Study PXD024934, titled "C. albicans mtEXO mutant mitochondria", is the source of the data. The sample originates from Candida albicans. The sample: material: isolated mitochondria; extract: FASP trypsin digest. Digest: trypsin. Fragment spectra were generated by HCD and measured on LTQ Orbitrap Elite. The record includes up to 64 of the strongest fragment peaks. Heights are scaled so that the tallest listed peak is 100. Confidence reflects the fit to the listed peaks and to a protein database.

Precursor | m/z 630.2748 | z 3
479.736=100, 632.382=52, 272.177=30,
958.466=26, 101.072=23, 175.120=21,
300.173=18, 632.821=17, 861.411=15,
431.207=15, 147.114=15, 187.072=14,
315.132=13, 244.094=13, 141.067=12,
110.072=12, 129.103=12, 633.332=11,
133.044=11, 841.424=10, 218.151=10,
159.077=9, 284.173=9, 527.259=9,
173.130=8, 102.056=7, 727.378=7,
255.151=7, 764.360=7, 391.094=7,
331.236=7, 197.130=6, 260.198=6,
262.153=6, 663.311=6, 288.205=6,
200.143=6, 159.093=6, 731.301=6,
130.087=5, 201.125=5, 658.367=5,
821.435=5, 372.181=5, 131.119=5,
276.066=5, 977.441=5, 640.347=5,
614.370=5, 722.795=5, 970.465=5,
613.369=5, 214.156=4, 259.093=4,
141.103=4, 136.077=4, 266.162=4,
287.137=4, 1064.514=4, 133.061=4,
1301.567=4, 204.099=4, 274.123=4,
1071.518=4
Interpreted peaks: y1 at 147.114 | y2 at 284.173 | y4 at 527.259 | y5 at 640.347 | y6 at 727.378 | y7 at 841.424 | y8 at 970.465 | y9 at 1071.518 | y11 at 1301.567 | y12(2+) at 731.301 | b2 at 187.072 | b3 at 315.132 | y1-H2O at 129.103 | y1-NH3 at 130.087 | y2-H2O at 266.162 | y12-NH3(2+) at 722.795 | a2 at 159.077 | a3 at 287.137 | immonium Q at 101.072 | immonium E at 102.056 | immonium H at 110.072 | immonium C(cam) at 133.044
Putative IDs:
- ADQLC[Carbamidomethyl]N[Deamidated]DTENSLNEHK, highly likely, 95%
Calculated monoisotopic mass: 1887.7905 Da
Precursor error: +6.4 ppm
Explained intensity: 28%
Protein match: Heat shock protein SSC1, mitochondrial (SSC1, P83784)
Position in protein: 563-578
Protein's organism: Candida albicans
Neutral mass: 1887.803 Da
Residues the ladder does not order: A1-D2, N6-D7, N13-E14